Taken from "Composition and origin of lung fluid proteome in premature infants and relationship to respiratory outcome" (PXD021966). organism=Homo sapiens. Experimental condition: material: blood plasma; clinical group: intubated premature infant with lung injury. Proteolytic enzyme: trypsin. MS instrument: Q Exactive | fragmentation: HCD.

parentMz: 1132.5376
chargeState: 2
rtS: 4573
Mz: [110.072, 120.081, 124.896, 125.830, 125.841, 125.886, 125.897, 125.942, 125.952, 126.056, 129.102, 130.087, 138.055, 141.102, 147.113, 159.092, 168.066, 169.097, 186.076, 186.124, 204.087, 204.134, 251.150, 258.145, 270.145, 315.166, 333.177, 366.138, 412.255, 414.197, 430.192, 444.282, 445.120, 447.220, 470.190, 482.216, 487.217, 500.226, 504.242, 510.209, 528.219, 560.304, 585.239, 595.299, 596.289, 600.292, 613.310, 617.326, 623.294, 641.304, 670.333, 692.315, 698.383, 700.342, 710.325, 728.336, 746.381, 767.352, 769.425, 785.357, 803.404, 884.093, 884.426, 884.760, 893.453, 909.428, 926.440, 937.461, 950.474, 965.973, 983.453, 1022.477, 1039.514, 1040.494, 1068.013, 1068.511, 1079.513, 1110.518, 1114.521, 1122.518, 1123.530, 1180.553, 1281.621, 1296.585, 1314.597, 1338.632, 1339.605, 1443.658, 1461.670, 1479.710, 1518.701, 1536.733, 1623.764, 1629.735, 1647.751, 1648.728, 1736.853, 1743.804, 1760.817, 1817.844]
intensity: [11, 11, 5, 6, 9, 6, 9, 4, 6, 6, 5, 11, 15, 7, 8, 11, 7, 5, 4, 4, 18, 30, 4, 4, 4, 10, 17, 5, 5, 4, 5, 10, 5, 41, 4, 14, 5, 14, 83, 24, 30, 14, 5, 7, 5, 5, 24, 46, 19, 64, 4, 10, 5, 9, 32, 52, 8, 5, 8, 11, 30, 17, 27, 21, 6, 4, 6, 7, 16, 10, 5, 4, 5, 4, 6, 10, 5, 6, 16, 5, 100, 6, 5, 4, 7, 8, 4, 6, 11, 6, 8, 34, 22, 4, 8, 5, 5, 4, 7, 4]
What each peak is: 147.113 is y1 +K, 333.177 is y2 +E[Carbamidomethyl], 447.220 is y3 +N, 504.242 is y4 +G, 617.326 is y5 +L, 803.404 is y6 +W, 950.474 is y7 +F, 1079.513 is y8 +E, 1180.553 is y9 +T, 1281.621 is y10 +T, 1338.632 is y11 +G, 1536.733 is y13 +PT, 1623.764 is y14 +S, 1736.853 is y15 +L, 937.461 is y16^2+ +H, 965.973 is y17^2+ +G, 1068.013 is y19^2+ +GF, 528.219 is b5, 641.304 is b6 +L, 728.336 is b7 +S, 926.440 is b9 +PT, 983.453 is b10 +G, 1314.597 is b13 +TTE, 1461.670 is b14 +F, 1647.751 is b15 +W, 1760.817 is b16 +L, 1817.844 is b17 +G, 909.428 is b17^2+, 129.102 is y1-H2O, 130.087 is y1-NH3, 315.166 is y2-H2O, 430.192 is y3-NH3, 487.217 is y4-NH3, 510.209 is b5-H2O, 623.294 is b6-H2O, 710.325 is b7-H2O, 1296.585 is b13-H2O, 1443.658 is b14-H2O, 1629.735 is b15-H2O, 500.226 is a5, 613.310 is a6, 700.342 is a7, 1123.530 is precursor-H2O^2+, 251.150 is int HL, 110.072 is H immonium, 120.081 is F immonium, 159.092 is W immonium, 1068.511 is y19^2+ 13C
Top hit: EGFGHLSPTGTTEFWLGNE[Carbamidomethyl]K
Posterior probability: 70%
Also possible: EGFGHLSPTGTTEFWLGNEK[Carbamidomethyl] 5%
These differ only in where the modification sits.
Neutral mass: 2263.061 Da